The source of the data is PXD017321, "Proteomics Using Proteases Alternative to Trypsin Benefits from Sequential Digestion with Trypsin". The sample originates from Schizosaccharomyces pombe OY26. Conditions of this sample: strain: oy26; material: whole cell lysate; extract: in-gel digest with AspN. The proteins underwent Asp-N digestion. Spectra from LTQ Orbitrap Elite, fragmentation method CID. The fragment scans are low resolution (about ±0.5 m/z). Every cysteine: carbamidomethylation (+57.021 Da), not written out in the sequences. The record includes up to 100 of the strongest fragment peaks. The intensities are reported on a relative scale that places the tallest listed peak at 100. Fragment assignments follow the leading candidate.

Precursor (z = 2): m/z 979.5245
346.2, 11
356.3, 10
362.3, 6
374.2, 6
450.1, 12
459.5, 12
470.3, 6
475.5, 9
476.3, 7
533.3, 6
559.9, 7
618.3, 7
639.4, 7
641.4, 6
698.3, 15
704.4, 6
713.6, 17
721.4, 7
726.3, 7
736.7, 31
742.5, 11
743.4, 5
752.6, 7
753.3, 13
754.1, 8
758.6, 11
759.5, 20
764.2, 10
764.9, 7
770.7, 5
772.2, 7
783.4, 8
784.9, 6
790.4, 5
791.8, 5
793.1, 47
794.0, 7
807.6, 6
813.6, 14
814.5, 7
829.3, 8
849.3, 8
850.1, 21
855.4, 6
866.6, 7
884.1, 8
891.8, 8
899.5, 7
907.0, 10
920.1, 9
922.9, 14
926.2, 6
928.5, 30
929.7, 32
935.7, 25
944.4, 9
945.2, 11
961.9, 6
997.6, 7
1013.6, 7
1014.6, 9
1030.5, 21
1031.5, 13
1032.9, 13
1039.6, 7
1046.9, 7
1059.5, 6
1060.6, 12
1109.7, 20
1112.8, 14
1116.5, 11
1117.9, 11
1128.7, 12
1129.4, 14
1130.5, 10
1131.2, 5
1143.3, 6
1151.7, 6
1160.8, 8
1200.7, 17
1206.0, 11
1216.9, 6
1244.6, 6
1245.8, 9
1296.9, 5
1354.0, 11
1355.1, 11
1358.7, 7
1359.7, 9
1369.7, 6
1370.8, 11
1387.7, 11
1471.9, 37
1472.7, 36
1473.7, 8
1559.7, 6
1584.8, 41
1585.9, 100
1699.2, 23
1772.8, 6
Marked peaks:
y4 374.2
y9 899.5
y10 1030.5
y11 1129.4
y12 1200.7
y14 1370.8
b3 362.3
b7 758.6
b8 829.3
b9 928.5
b10 1059.5
b11 1116.5
b12 1244.6
b13 1358.7
b14 1471.9
b15 1584.8
y4-H2O 356.3
y5-NH3 470.3
y10-NH3 1013.6
y10 iso1 1031.5
y11 iso1 1130.5
b14 iso1 1472.7
Best hit: [+42.0106]-DFGLIGLAVMGQNLILNGA [fairly high, 90%]
Elemental formula: C88H144N22O26S
Monoisotopic mass: 1957.0343 Da
Intensity explained: 26%
From protein: 6-phosphogluconate dehydrogenase, decarboxylating (SPBC660.16, P78812)
Position in protein: 8-26
Organism: Schizosaccharomyces pombe